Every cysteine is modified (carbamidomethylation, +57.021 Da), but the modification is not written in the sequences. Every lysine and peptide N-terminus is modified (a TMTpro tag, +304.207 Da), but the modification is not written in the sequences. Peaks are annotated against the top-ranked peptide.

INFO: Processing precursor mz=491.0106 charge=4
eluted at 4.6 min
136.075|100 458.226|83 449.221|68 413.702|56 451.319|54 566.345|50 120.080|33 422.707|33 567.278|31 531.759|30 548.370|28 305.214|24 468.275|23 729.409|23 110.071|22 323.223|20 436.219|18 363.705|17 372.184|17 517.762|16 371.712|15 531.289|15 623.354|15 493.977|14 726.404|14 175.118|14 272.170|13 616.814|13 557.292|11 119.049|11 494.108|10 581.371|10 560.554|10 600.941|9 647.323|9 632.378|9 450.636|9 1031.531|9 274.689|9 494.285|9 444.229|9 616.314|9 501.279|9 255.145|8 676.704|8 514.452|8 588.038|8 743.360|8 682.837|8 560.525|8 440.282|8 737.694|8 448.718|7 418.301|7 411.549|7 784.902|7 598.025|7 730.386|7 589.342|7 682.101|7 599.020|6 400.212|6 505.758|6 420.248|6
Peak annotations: 110.071 = imm. H, 120.080 = imm. F, 136.075 = imm. Y, 305.214 = intact tag, 372.184 = b4++, 413.702 = b5-H2O++, 422.707 = b5++, 449.221 = b6-H2O++, 451.319 = y1, 458.226 = b6++, 531.759 = b7++, 557.292 = b2, 566.345 = y2, 567.278 = b8++, 616.814 = b9++, 729.409 = y3, 743.360 = b4
First choice: DHGETAFAVYDK (prob. 0.99)
Molecular formula: C76[13C]14H135N17[15N]4O27; Theoretical neutral mass: 1960.0187 Da; Precursor error: -2.8 ppm; Bond coverage: 9 of 11; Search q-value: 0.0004; Taxon: Homo sapiens; Order not shown by the fragments: D1-H2, G3-E4

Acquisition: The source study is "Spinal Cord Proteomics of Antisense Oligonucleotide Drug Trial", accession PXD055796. The sample under study is from Homo sapiens. Conditions of this sample: run type: fraction series; material: spinal cord tissue; extract: high-pH reversed-phase peptide fraction; fraction: 62. Proteins were digested with trypsin. MS/MS on Orbitrap Astral, fragmentation by HCD.